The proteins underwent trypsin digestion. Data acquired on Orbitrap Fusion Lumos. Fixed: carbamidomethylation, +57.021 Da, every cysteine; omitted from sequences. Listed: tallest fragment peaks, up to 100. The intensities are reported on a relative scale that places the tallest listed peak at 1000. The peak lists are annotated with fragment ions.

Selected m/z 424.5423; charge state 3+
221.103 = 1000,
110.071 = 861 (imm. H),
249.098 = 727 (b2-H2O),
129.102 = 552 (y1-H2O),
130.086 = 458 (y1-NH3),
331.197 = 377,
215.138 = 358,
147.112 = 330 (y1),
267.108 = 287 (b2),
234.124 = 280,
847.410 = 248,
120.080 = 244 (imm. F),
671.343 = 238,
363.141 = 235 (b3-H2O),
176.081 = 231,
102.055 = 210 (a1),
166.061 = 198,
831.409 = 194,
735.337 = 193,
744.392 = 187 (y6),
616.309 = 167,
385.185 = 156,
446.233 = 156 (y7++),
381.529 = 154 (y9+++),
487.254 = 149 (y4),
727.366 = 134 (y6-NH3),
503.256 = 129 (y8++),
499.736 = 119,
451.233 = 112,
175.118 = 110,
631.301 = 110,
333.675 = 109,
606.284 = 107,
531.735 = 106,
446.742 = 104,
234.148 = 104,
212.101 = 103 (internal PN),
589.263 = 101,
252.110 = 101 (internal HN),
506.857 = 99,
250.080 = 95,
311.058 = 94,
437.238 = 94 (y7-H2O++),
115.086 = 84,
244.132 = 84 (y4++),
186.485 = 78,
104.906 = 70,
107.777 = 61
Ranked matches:
  EHNFTRPNEK | 99%
PTMs: none
Elemental formula: C54H82N18O18
Error: -0.3 ppm
Matched intensity: 49%
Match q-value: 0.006
Precursor neutral mass: 1270.605 Da
Stretches of unproven order: T5-R6, P7-E9